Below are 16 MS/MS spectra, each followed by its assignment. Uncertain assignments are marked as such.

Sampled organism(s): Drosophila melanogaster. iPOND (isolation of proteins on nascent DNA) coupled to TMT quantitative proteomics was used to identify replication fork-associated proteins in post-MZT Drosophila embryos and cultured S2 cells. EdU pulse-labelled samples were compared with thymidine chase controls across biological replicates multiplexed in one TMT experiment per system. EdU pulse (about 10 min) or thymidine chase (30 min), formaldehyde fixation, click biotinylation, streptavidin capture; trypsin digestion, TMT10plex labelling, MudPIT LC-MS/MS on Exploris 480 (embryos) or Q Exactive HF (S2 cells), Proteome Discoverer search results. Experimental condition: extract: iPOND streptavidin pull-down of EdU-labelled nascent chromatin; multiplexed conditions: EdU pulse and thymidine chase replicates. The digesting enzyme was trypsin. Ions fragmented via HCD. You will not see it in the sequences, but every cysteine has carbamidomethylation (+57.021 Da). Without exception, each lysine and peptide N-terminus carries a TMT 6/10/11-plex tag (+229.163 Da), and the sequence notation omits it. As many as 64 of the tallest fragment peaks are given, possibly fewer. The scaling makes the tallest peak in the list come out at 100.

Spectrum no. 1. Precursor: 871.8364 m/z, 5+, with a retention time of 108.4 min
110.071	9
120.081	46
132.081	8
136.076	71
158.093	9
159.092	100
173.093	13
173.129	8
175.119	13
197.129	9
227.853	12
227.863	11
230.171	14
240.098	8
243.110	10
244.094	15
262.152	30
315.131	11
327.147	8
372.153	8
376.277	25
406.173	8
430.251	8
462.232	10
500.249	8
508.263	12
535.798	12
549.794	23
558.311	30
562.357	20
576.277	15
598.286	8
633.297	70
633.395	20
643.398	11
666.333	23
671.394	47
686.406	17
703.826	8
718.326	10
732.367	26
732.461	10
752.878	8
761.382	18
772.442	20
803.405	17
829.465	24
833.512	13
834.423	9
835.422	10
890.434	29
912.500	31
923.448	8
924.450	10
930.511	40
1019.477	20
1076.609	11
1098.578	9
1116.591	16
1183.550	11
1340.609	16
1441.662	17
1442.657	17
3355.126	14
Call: unassigned

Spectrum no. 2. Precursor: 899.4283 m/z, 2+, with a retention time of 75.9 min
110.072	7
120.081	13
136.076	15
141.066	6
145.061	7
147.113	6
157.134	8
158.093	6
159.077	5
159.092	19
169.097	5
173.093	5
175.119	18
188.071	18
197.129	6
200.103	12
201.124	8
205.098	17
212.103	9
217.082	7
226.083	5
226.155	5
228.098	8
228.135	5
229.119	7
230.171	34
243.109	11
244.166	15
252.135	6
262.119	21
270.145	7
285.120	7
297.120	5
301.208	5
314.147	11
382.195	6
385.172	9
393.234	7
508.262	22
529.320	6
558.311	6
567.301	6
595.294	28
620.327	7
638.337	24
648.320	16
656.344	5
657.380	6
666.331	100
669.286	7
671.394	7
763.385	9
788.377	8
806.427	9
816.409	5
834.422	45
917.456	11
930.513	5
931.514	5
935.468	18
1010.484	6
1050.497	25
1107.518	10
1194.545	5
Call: AGEWDFESITEER 0.60
Peak identities:
- y1, 175.119
- y8, 1010.484
- b1, 301.208
- b5, 788.377
- y1-NH3, 158.093
- immonium F, 120.081
- immonium W, 159.092
- cleaved tag, 230.171

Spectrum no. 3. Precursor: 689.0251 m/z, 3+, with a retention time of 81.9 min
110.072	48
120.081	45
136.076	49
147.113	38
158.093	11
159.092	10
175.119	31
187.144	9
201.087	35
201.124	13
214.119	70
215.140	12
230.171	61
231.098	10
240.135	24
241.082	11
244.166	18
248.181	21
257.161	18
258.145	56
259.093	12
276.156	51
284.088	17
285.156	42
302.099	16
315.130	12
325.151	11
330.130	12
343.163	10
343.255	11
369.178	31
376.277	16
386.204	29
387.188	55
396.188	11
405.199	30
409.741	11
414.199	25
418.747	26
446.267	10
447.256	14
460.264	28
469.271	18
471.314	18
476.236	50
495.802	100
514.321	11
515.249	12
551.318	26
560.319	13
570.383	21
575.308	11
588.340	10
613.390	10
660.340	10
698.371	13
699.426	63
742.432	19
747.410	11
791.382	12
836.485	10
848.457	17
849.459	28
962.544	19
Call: unidentified

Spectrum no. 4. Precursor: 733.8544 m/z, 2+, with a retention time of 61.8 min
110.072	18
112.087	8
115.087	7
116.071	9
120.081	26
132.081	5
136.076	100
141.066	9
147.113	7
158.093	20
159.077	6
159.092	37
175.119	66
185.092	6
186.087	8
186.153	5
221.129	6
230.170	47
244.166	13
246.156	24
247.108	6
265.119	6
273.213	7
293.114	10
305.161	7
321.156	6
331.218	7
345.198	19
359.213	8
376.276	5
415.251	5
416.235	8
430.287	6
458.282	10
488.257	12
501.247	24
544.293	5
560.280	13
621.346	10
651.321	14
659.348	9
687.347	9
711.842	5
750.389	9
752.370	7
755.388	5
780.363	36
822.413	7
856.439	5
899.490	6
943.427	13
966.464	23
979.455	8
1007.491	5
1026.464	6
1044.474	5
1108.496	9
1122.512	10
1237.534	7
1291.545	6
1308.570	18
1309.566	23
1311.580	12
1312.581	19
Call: EEYEYTTFR 0.90
Mods: only the fixed ones | Precursor error: +1.0 ppm | Matched intensity: 47% | Cleavages seen: 7 of 8 | Residues whose order the peaks leave open: T7-F8
Peak identities:
- y1, 175.119
- y5, 687.347
- y7, 979.455
- y8, 1108.496
- b1, 359.213
- b2, 488.257
- b3, 651.321
- b4, 780.363
- b5, 943.427
- b6, 1044.474
- y1-NH3, 158.093
- y2-NH3, 305.161
- b6-H2O, 1026.464
- a1, 331.218
- a4, 752.370
- immonium R-NH3, 112.087
- immonium F, 120.081
- immonium Y, 136.076
- cleaved tag, 230.170

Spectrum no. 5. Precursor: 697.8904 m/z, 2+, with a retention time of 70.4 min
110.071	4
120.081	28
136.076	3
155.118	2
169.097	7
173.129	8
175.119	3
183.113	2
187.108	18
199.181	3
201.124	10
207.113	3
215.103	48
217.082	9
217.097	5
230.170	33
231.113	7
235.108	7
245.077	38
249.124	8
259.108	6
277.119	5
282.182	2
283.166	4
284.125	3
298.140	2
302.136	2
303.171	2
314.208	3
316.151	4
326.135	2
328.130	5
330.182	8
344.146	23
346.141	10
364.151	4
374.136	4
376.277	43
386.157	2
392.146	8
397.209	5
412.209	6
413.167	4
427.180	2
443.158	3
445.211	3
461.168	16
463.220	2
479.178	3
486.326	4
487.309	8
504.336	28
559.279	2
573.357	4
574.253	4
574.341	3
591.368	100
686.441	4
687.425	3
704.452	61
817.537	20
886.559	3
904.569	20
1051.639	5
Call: unassigned

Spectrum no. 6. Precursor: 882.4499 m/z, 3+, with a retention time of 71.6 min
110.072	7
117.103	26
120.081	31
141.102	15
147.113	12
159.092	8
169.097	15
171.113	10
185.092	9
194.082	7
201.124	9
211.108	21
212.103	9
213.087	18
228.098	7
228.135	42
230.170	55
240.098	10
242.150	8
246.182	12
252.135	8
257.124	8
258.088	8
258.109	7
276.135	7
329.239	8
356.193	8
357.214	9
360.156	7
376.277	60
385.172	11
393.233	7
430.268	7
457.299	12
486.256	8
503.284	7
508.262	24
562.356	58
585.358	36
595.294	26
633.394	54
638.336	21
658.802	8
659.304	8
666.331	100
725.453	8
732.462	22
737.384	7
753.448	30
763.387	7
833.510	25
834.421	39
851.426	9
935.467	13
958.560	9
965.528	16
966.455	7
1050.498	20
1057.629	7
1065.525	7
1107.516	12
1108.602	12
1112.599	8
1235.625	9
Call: no reliable match

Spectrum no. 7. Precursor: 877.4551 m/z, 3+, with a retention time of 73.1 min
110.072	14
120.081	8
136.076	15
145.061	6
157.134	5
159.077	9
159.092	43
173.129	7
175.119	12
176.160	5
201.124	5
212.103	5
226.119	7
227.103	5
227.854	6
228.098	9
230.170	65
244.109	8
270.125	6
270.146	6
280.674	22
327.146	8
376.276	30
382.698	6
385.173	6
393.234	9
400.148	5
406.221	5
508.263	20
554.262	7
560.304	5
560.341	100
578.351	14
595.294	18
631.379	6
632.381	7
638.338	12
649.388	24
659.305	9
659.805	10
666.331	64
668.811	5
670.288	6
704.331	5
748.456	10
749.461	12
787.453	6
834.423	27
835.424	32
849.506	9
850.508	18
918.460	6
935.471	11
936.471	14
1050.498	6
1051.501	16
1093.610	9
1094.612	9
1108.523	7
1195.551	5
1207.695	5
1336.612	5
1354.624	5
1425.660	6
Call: no peptide assigned

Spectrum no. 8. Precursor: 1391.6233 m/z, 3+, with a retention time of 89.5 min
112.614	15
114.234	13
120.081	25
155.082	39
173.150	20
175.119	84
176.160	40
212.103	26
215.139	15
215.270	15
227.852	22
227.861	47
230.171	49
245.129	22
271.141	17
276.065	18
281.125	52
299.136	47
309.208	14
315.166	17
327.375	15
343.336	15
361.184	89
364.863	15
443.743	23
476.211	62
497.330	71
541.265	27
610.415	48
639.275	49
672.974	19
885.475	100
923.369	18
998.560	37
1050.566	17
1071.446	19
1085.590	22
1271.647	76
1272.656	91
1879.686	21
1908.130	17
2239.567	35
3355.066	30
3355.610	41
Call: no confident match

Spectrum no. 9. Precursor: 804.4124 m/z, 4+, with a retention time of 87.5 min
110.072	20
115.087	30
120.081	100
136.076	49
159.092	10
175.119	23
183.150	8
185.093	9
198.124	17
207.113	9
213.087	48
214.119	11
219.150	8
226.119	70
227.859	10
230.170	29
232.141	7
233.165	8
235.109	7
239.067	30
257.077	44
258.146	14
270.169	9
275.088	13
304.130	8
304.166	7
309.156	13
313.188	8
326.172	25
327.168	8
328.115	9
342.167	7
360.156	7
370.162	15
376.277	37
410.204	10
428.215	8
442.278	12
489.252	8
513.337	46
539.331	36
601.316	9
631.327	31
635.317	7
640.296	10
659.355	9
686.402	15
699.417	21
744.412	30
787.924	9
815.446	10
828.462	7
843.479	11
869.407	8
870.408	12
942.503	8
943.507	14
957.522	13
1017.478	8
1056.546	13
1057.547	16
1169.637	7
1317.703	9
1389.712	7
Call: none found

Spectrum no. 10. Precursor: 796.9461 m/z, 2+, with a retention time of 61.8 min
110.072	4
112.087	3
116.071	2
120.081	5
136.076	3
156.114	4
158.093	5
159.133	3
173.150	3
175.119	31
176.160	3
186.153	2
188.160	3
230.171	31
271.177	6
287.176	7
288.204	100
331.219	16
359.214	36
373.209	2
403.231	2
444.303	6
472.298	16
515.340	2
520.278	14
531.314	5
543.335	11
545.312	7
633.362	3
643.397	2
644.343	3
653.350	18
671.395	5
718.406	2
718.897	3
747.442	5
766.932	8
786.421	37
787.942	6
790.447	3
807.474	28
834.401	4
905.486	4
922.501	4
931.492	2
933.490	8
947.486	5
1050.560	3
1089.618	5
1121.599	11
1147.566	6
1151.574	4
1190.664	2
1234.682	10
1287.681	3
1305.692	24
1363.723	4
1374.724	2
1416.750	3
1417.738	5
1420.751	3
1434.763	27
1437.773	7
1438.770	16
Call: none found

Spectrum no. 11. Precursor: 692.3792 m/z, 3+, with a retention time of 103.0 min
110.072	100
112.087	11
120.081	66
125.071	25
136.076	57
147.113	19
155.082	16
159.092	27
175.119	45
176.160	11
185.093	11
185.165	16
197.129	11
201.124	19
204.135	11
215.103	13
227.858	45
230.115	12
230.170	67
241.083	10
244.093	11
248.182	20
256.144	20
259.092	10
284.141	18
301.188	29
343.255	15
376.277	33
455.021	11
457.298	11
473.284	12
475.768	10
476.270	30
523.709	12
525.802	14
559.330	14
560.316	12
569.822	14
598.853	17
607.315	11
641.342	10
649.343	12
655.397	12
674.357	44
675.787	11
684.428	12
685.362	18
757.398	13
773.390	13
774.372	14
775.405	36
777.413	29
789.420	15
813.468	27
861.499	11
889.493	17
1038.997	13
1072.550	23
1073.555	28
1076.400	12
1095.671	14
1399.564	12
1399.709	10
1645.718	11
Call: unassigned

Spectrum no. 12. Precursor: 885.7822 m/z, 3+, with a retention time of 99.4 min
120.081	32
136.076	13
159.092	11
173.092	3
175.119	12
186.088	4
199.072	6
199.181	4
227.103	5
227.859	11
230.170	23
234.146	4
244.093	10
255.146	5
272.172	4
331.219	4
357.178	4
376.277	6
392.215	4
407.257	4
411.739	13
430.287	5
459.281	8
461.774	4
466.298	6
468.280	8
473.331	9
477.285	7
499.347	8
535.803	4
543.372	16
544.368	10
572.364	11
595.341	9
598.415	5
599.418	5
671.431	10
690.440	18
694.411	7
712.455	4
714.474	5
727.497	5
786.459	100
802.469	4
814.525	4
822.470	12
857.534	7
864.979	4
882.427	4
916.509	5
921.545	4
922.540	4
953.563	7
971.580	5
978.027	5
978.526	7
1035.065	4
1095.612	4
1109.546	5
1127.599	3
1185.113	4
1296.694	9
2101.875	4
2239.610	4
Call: none found

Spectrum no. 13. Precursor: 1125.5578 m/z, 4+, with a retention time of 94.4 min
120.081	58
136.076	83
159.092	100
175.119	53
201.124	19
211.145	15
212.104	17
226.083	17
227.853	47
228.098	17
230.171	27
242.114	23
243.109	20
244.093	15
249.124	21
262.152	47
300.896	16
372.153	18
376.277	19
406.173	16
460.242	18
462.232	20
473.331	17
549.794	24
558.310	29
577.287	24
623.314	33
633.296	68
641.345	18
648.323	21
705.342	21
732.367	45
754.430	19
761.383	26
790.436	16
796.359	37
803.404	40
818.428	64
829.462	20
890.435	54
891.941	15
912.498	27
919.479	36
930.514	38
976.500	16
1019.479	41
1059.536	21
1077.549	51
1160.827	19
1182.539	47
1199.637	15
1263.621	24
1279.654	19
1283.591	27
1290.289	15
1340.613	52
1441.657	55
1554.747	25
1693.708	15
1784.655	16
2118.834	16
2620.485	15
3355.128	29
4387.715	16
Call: unassigned

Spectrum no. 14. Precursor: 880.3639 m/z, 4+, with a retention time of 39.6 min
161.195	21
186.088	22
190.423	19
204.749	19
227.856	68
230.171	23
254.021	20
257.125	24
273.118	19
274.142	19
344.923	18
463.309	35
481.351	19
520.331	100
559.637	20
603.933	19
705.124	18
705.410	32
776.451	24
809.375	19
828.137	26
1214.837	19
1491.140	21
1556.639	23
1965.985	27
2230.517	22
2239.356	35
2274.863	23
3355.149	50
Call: unknown

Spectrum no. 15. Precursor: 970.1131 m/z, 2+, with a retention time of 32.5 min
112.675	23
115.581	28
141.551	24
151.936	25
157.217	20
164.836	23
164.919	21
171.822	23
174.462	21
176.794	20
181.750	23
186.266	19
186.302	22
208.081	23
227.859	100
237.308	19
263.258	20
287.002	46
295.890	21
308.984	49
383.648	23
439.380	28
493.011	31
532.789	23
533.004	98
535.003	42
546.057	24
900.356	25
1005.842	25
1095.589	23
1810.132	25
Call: unassigned

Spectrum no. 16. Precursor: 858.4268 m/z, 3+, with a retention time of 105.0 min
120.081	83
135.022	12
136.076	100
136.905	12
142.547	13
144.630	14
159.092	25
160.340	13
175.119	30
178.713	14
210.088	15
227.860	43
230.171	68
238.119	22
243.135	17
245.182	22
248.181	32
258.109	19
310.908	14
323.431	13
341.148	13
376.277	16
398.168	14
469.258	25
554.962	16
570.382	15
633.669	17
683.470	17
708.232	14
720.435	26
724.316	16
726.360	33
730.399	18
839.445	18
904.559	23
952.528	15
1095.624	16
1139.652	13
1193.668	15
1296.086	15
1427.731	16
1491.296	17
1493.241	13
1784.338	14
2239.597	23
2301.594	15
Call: not identified